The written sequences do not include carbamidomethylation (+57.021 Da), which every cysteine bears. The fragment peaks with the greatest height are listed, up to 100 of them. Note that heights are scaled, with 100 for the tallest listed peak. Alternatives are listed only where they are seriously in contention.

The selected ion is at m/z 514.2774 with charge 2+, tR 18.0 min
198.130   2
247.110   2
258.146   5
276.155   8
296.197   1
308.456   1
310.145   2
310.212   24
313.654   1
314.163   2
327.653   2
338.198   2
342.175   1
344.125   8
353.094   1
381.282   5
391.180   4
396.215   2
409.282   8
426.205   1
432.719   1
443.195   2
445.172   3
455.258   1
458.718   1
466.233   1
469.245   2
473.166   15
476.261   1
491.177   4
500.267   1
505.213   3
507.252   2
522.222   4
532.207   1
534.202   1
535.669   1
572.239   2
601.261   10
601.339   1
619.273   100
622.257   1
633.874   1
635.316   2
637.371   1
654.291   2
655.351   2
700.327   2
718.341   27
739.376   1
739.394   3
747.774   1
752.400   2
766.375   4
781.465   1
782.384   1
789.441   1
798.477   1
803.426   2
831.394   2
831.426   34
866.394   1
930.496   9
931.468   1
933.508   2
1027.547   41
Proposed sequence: PVIVPMDEK - secure, 99%
Modifications: none | Calculated mass: 1026.5420 Da | Mass error: -1.7 ppm | Protein's organism: Akkermansia muciniphila | Neutral mass: 1026.540 Da
Peak annotations:
619.273: y(5)
1027.547: p
831.426: y(7)
718.341: y(6)
310.212: b(3)
473.166: PMDE internal
601.261: y(5)-H2O
930.496: y(8)
409.282: b(4)
276.155: y(2)
344.125: PMD internal
381.282: a(4)
258.146: y(2)-H2O
391.180: y(3)
522.222: y(4)
310.145: y(5)++
700.327: y(6)-H2O
752.400: b(7)
443.195: VPMD internal
637.371: b(6)

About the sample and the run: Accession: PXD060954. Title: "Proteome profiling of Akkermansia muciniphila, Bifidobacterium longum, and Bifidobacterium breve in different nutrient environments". The sample was prepared from Akkermansia muciniphila ATCC BAA-835. Experimental condition: strain: ATCC BAA-835; treatment: monoculture; medium: BHI base medium; material: cell pellet; time: 24 h. Cleavage enzyme: trypsin. Instrument of acquisition: timsTOF Pro.